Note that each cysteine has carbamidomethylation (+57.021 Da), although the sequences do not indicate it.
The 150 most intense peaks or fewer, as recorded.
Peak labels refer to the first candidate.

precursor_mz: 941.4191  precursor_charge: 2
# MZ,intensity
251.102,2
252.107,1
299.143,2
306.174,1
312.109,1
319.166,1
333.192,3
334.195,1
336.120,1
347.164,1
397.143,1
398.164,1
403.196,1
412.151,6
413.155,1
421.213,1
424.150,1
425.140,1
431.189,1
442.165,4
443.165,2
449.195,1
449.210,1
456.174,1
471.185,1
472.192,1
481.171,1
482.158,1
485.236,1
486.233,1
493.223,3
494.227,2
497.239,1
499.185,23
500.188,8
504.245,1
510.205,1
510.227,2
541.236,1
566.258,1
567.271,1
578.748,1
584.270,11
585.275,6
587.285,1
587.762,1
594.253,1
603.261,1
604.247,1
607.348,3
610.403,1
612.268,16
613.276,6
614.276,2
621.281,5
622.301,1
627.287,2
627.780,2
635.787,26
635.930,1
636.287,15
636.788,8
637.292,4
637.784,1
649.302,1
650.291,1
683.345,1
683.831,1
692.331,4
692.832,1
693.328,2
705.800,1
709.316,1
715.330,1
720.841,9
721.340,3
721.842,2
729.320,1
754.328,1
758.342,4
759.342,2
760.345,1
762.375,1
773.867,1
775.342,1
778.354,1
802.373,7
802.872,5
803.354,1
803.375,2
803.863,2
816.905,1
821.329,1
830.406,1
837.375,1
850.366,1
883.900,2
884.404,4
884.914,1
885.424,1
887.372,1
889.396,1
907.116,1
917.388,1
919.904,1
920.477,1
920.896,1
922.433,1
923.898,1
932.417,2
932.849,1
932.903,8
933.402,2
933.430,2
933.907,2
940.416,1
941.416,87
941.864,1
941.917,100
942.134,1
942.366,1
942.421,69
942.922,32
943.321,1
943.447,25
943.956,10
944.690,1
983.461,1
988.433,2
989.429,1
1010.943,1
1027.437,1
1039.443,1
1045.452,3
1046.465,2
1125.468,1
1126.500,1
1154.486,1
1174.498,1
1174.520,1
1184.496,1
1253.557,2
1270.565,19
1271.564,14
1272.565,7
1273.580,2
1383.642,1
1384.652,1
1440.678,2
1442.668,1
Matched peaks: 333.192 = y2 +WK, 493.223 = y3 +C, 621.281 = y4 +Q, 758.342 = y5 +H, 887.372 = y6 +E, 988.433 = y7 +T, 1045.452 = y8 +G, 1270.565 = y10 +PQ, 635.787 = y10^2, 1383.642 = y11 +L, 692.331 = y11^2, 1440.678 = y12 +G, 720.841 = y12^2, 802.373 = y13^2 +Y, 883.900 = y14^2 +Y, 442.165 = b3 +DYY, 499.185 = b4 +G, 612.268 = b5 +L, 709.316 = b6 +P, 837.375 = b7 +Q, 604.247 = y4-NH3, 1027.437 = y8-H2O, 578.748 = y9-NH3^2, 1253.557 = y10-NH3, 424.150 = b3-H2O, 481.171 = b4-H2O, 594.253 = b5-H2O, 251.102 = a2, 471.185 = a4, 584.270 = a5, 932.417 = p-H2O^2, 932.903 = p-NH3^2, 941.416 = p^2, 497.239 = internal YYGL, 650.291 = internal PQGTEH, 334.195 = y2 M+1, 443.165 = b3 M+1, 472.192 = a4 M+1, 494.227 = y3 M+1, 500.188 = b4 M+1, 585.275 = a5 M+1, 613.276 = b5 M+1, 614.276 = b5 M+2, 636.287 = y10^2 M+1, 636.788 = y10^2 M+2, 637.292 = y10^2 M+3, 692.832 = y11^2 M+1, 721.340 = y12^2 M+1, 721.842 = y12^2 M+2, 759.342 = y5 M+1, 760.345 = y5 M+2, 802.872 = y13^2 M+1, 803.375 = y13^2 M+2, 884.404 = y14^2 M+1, 933.402 = p-NH3^2 M+1, 933.907 = p-NH3^2 M+2, 941.917 = p^2 M+1, 942.421 = p^2 M+2, 942.922 = p^2 M+3, 989.429 = y7 M+1, 1271.564 = y10 M+1, 1272.565 = y10 M+2, 1384.652 = y11 M+1
Best match: DYYGLPQGTEHQCWK (prob. 99%)
Mods: only the fixed ones; Elemental formula: C84H116N22O26S; Calculated mass: 1880.8152 Da; Precursor mass error: +4.5 ppm; Backbone bonds with an ion: 13 of 14; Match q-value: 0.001; Precursor neutral mass: 1880.824 Da; Order not fixed by the main ion series: W14-K15

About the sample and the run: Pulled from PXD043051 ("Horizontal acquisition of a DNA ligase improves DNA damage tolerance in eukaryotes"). Biological source: Adineta vaga. Recorded for this sample: material: whole animal soluble protein extract. Digestion: trypsin. The mass spectrometer was timsTOF Pro.